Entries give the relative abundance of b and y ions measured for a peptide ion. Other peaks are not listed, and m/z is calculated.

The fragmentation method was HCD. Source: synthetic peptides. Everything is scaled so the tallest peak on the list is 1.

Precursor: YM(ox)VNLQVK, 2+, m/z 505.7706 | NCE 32
  147.113 (int. 0.199) = y1
  246.181 (int. 0.177) = y2
  311.106 (int. 0.404) = b2
  374.240 (int. 0.121) = y3
  410.174 (int. 0.063) = b3
  424.239 (int. 0.052) = y7^2
  487.324 (int. 0.162) = y4
  524.217 (int. 0.048) = b4
  601.367 (int. 0.383) = y5
  637.301 (int. 0.041) = b5
  700.435 (int. 1.000) = y6
  765.360 (int. 0.013) = b6
  847.471 (int. 0.226) = y7
  864.428 (int. 0.003) = b7

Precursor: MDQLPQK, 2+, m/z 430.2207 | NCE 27
  147.113 (int. 0.097) = y1
  247.075 (int. 0.246) = b2
  275.171 (int. 0.042) = y2
  307.187 (int. 0.012) = y5^2
  364.701 (int. 0.008) = y6^2
  372.224 (int. 1.000) = y3
  375.133 (int. 0.317) = b3
  485.308 (int. 0.240) = y4
  488.217 (int. 0.070) = b4
  585.270 (int. 0.010) = b5
  613.367 (int. 0.323) = y5
  713.329 (int. 0.011) = b6
  728.394 (int. 0.922) = y6

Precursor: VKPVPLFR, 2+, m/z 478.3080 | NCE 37
  175.119 (int. 0.087) = y1
  228.171 (int. 0.045) = b2
  266.666 (int. 0.064) = y4^2
  316.200 (int. 0.002) = y5^2
  322.187 (int. 0.024) = y2
  325.223 (int. 0.010) = b3
  364.726 (int. 0.005) = y6^2
  428.774 (int. 0.011) = y7^2
  435.271 (int. 0.017) = y3
  532.324 (int. 0.481) = y4
  631.393 (int. 0.046) = y5
  728.445 (int. 1.000) = y6
  856.540 (int. 0.003) = y7

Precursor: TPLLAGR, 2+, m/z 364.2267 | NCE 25
  175.119 (int. 0.027) = y1
  199.108 (int. 0.164) = b2
  232.140 (int. 0.045) = y2
  265.176 (int. 0.042) = y5^2
  303.178 (int. 0.298) = y3
  312.192 (int. 0.115) = b3
  313.703 (int. 1.000) = y6^2
  416.262 (int. 0.548) = y4
  425.276 (int. 0.023) = b4
  496.313 (int. 0.007) = b5
  529.346 (int. 0.540) = y5
  626.398 (int. 0.119) = y6

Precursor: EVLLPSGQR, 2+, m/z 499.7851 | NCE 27
  175.119 (int. 0.011) = y1
  229.118 (int. 0.205) = b2
  272.646 (int. 0.136) = y5^2
  303.178 (int. 0.001) = y2
  329.188 (int. 0.025) = y6^2
  342.202 (int. 0.213) = b3
  360.199 (int. 0.010) = y3
  385.730 (int. 0.002) = y7^2
  447.231 (int. 0.027) = y4
  455.286 (int. 0.020) = b4
  544.284 (int. 1.000) = y5
  552.339 (int. 0.001) = b5
  657.368 (int. 0.137) = y6
  770.452 (int. 0.174) = y7
  869.520 (int. 0.002) = y8

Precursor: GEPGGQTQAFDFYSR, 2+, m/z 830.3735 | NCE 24
  175.119 (int. 0.006) = y1
  187.071 (int. 0.009) = b2
  262.151 (int. 0.011) = y2
  341.146 (int. 0.004) = b4
  398.167 (int. 0.006) = b5
  425.214 (int. 0.013) = y3
  526.226 (int. 0.013) = b6
  572.283 (int. 0.020) = y4
  627.273 (int. 0.009) = b7
  687.310 (int. 0.021) = y5
  737.341 (int. 1.000) = y13^2
  755.332 (int. 0.009) = b8
  826.369 (int. 0.008) = b9
  834.378 (int. 0.028) = y6
  905.415 (int. 0.035) = y7
  973.437 (int. 0.006) = b10
  1033.474 (int. 0.022) = y8
  1088.464 (int. 0.004) = b11
  1134.521 (int. 0.042) = y9
  1235.533 (int. 0.004) = b12
  1262.580 (int. 0.009) = y10
  1319.601 (int. 0.012) = y11
  1376.623 (int. 0.011) = y12
  1398.596 (int. 0.002) = b13
  1473.676 (int. 0.015) = y13

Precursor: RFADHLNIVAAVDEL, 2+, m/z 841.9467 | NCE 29
  132.102 (int. 0.021) = y1
  261.145 (int. 0.041) = y2
  375.214 (int. 0.018) = b3
  376.171 (int. 0.058) = y3
  427.717 (int. 0.618) = b7^2
  475.240 (int. 0.056) = y4
  484.259 (int. 0.761) = b8^2
  490.241 (int. 0.135) = b4
  533.793 (int. 0.516) = b9^2
  546.277 (int. 0.035) = y5
  569.312 (int. 1.000) = b10^2
  604.830 (int. 0.673) = b11^2
  617.314 (int. 0.026) = y6
  627.300 (int. 0.062) = b5
  654.365 (int. 0.084) = b12^2
  711.878 (int. 0.288) = b13^2
  716.383 (int. 0.019) = y7
  740.384 (int. 0.079) = b6
  776.399 (int. 0.143) = b14^2
  854.427 (int. 0.073) = b7
  967.511 (int. 0.130) = b8
  1066.579 (int. 0.161) = b9
  1137.616 (int. 0.106) = b10
  1208.653 (int. 0.088) = b11
  1307.722 (int. 0.046) = b12
  1422.749 (int. 0.042) = b13
  1551.791 (int. 0.007) = b14